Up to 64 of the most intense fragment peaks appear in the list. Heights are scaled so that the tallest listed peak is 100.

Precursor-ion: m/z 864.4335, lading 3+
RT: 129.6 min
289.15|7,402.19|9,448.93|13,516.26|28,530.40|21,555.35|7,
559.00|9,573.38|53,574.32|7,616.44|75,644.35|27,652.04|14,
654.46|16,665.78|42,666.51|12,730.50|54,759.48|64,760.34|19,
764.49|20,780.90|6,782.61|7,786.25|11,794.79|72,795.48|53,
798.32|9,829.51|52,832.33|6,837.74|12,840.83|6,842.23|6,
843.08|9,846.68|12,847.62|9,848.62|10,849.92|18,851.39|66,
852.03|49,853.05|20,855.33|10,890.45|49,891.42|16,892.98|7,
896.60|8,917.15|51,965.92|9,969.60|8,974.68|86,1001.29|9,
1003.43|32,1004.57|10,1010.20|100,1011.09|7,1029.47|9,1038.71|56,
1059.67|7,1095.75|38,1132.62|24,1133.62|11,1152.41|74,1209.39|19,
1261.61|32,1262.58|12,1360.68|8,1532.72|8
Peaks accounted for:
  289.15 y2
  402.19 y3
  516.26 y4
  573.38 y5
  644.35 y6
  759.48 y7
  890.45 y8
  1003.43 y9
  1132.62 y10
  1261.61 y11
  1360.68 y12
  1532.72 y14
  848.62 y15(2+)
  969.60 y17(2+)
  654.46 b3
  782.61 b4
  896.60 b5
  448.93 b5(2+)
  1059.67 b6
  530.40 b6(2+)
  559.00 b7(2+)
  616.44 b8(2+)
  665.78 b9(2+)
  730.50 b10(2+)
  794.79 b11(2+)
  851.39 b12(2+)
  917.15 b13(2+)
  974.68 b14(2+)
  1010.20 b15(2+)
  1038.71 b16(2+)
  1095.75 b17(2+)
  1152.41 b18(2+)
  1209.39 b19(2+)
  764.49 b4-H2O
  1001.29 b15-H2O(2+)
  1029.47 b16-H2O(2+)
  574.32 y5 13C
  760.34 y7 13C
  891.42 y8 13C
  1004.57 y9 13C
  1133.62 y10 13C
  1262.58 y11 13C
Candidates, best first:
#1 (+304.21)-HLVQNYGDVEELMDAGNINR (99%)
Calculated monoisotopic mass: 2590.2770 Da; Error: +0.6 ppm; Matched intensity: 79%; Backbone bonds with an ion: 17 of 19; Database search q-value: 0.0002; Measured neutral mass: 2590.279 Da; Order taken from the database: H1-V3

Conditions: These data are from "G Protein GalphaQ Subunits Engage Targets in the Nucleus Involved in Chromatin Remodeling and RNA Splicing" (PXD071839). The sample originates from Homo sapiens. Sample conditions: strain: HEK293A; material: cells; extract: streptavidin pulldown of biotinylated proteins; multiplexed conditions: Galphaq(Q209L)-TurboID, Galphaq(wild type)-TurboID, TurboID-CaaX control. Proteins were cut into peptides with trypsin. Spectra from Orbitrap Fusion, fragmentation method CID. Fragments were measured at unit resolution, so match them within 0.5 m/z.